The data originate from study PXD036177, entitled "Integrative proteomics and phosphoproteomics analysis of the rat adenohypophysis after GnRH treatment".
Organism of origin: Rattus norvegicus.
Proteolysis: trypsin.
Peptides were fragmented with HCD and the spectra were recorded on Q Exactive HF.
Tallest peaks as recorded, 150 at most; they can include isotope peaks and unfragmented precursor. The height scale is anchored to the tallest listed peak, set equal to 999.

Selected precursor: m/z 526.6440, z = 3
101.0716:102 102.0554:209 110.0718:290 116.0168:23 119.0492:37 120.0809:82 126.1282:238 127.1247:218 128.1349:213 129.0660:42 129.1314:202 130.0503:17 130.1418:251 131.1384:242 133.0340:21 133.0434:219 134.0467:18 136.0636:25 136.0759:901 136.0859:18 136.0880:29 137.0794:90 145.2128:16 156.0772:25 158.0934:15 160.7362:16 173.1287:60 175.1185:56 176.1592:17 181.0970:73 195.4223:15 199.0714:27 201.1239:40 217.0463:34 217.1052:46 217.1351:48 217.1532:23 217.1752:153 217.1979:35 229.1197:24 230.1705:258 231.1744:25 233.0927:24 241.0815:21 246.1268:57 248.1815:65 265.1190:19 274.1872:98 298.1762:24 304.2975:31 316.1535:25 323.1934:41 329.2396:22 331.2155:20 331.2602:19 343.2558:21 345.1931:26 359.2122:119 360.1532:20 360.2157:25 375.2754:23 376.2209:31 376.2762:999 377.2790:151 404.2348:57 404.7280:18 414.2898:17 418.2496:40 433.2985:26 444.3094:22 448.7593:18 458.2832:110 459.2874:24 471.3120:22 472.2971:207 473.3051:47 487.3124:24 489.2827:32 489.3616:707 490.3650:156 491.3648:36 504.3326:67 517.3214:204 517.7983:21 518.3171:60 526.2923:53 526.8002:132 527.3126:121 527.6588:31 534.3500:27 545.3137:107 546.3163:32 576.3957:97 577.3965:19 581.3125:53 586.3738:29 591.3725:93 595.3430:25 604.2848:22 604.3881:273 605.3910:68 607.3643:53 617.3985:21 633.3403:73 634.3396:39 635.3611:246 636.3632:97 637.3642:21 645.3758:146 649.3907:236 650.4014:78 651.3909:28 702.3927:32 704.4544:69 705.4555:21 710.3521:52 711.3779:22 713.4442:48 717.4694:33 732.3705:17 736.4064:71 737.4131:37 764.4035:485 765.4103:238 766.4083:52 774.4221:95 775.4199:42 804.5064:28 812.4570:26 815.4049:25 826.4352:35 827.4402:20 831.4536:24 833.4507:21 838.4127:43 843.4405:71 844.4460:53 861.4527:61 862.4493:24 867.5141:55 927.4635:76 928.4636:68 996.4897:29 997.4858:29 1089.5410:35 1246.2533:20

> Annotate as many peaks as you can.
376.28 is y1 +K[TMT6plex] | 489.36 is y2 +L | 604.39 is y3 +D | 717.47 is y4 +L | 804.51 is y5 +S | 404.23 is b2 +[TMT6plex]-SS | 517.32 is b3 +L | 645.38 is b4 +Q | 774.42 is b5 +E | 861.45 is b6 +S | 586.37 is y3-H2O | 843.44 is b6-H2O | 316.15 is internal SLD | 101.07 is immonium Q | 102.06 is immonium E | 230.17 is intact tag | 126.13 is reporter | 127.12 is reporter | 128.13 is reporter | 129.13 is reporter | 130.14 is reporter | 131.14 is reporter | 231.17 is intact tag M+1 | 377.28 is y1 M+1 | 490.37 is y2 M+1 | 491.36 is y2 M+2 | 605.39 is y3 M+1 | 775.42 is b5 M+1 | 844.45 is b6-H2O M+1 | 862.45 is b6 M+1

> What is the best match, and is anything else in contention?
[TMT6plex]-SSLQESLDLK[TMT6plex] - 0.99
Probable co-eluting peptide: [TMT6plex]-ELYEYC[Carbamidomethyl]IK[TMT6plex], 3+, precursor 525.96. Ions: 472.30 is b2 | 635.36 is b3 | 649.39 is y3 | 764.40 is b4 | 812.46 is y4 | 927.46 is b5